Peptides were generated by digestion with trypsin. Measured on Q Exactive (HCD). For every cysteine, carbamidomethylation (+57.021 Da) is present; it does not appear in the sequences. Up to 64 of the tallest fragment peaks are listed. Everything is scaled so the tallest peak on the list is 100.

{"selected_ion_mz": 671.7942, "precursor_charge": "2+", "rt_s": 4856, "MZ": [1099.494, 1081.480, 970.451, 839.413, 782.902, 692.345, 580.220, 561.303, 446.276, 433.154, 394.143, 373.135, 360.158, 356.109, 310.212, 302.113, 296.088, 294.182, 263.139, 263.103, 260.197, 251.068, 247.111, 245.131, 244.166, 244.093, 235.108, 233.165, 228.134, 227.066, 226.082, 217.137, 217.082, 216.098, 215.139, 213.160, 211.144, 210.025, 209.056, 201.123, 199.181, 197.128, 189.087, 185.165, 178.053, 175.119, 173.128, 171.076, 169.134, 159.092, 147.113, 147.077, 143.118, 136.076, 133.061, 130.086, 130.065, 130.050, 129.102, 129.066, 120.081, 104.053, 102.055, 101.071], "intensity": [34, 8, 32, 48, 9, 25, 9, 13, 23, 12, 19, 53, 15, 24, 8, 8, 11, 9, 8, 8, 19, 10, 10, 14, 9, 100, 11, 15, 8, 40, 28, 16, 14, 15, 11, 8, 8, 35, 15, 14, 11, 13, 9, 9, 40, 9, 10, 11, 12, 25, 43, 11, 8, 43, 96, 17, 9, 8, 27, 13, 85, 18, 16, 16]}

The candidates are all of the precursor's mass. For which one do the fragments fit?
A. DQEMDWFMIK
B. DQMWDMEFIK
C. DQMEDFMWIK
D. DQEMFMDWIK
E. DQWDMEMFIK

Answer: D
b and y ions matched in the spectrum: 7 for A, 4 for B, 6 for C, 10 for D and 4 for E.

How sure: high
Peak identities:
Q immonium 101.071
E immonium 102.055
M immonium 104.053
F immonium 120.081
y1-H2O 129.102
y1-NH3 130.086
y1 147.113
W immonium 159.092
a2 216.098
b2-H2O 226.082
b2-NH3 227.066
b2 244.093
y2 260.197
int(DW) 302.113
b3-NH3 356.109
b3 373.135
int(FMD) 394.143
int(MDW) 433.154
y3 446.276
y4 561.303
int(FMDW) 580.220
y5 692.345
y6 839.413
y7 970.451
y8-H2O 1081.480
y8 1099.494